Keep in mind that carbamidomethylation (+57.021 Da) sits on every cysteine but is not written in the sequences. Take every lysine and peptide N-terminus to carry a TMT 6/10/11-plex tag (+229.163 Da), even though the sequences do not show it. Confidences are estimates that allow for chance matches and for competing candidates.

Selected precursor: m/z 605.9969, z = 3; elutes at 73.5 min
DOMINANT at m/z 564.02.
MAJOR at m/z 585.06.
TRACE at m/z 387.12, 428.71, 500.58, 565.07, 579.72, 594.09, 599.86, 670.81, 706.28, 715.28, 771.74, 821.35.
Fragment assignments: 821.35: b14++
Possible peptides:
  LAQEQGGSDNSLLVR	60%
  anything else	40%

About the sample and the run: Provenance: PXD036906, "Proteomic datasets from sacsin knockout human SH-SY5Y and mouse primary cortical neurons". Sample organism: Mus musculus. Digestion enzyme: trypsin. Fragmentation mode: CID. Fragment masses are of low resolution, good to about 0.5 m/z.